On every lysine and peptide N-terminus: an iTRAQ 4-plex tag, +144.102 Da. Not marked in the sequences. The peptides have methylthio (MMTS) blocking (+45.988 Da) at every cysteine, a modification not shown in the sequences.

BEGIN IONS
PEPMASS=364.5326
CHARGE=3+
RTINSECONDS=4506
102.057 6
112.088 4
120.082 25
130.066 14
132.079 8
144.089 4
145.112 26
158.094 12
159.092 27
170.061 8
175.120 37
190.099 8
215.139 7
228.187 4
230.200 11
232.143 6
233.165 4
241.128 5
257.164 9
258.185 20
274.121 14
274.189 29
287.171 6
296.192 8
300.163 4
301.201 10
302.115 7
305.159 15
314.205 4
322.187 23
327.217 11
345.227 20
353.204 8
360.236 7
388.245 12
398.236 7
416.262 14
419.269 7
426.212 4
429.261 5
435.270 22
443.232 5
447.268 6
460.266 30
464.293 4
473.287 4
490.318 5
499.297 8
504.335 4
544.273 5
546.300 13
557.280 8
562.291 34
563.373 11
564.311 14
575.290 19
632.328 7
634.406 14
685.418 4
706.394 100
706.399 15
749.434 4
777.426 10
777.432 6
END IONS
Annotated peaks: 112.088 is imm R-NH3, 158.094 is y1-NH3+, 159.092 is imm W, 175.120 is y1+, 230.200 is a1+, 257.164 is y2-NH3+, 274.189 is y2+, 327.217 is b2-H2O+, 345.227 is b2+, 416.262 is b3+, 443.232 is y3-NH3+, 460.266 is y3+, 499.297 is b4-H2O+, 546.300 is parent++, 557.280 is y4-H2O+, 575.290 is y4+, 632.328 is b5+
Proposed sequence: ISATDWVR
Confidence: secure
Modified residues: only the fixed ones
Elemental formula: C46[13C]3H78N13[15N]O14
Monoisotopic mass: 1090.5893 Da
Precursor mass error: -12.2 ppm
Observed mass: 1090.576 Da
Stretches of unproven order: I1-S2

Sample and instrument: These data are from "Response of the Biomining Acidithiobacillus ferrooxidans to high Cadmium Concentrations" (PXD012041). Sample source (organism): Acidithiobacillus ferrooxidans ATCC 53993. Sample details: strain: ATCC 53993; material: cells; itraq mix: control (114), adapted to 100 mM CdSO4 (115), 60 min shock in 75 mM CdSO4 (116). The proteins underwent trypsin digestion. Which instrument? TripleTOF 5600.